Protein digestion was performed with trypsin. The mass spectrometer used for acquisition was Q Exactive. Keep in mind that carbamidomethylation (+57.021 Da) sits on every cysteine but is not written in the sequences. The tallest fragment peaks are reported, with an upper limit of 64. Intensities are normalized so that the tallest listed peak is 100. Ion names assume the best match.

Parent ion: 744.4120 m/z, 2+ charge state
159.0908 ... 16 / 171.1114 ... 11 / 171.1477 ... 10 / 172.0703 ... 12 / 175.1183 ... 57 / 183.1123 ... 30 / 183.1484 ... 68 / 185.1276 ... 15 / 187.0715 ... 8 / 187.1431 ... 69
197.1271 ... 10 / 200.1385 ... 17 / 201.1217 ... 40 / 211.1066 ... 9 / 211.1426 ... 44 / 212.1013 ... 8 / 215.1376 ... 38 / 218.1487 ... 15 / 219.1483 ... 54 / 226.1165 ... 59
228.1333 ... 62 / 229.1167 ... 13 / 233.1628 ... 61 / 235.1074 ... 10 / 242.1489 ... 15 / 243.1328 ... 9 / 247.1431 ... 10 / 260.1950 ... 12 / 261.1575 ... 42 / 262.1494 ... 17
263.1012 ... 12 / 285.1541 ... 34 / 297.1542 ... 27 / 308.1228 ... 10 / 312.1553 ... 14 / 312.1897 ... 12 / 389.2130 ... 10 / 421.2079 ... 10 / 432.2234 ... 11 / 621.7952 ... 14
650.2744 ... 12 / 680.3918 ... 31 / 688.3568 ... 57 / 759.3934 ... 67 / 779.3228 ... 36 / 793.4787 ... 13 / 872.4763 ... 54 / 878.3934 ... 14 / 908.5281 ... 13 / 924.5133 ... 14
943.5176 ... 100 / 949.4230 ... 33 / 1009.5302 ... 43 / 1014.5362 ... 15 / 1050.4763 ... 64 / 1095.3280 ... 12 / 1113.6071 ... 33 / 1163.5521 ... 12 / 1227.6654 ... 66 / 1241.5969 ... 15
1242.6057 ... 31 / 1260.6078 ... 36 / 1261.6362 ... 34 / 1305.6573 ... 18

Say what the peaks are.
175.1183 = y(1) | 233.1628 = a(2) | 242.1489 = int. GLA | 261.1575 = b(2) | 285.1541 = int. ING | 389.2130 = y(3) | 432.2234 = b(4) | 688.3568 = y(6) | 759.3934 = y(7) | 872.4763 = y(8) | 943.5176 = y(9) | 1113.6071 = y(11) | 1227.6654 = y(12)

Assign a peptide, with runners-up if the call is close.
FINGLALAGIEVDR, secure, 99%

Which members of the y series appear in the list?
y1, y3, y6, y7, y8, y9, y11 and y12.

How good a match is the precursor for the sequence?
The expected m/z is 744.4145, making the error -3.3 ppm.

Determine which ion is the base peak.
m/z 943.5176 is labelled y(9), which refers to the last 9 residues (ALAGIEVDR), charge 1+.

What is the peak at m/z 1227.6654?
Ion: y(12). m/z: 1227.6654. Corresponds to the last 12 residues (NGLALAGIEVDR), charge 1+.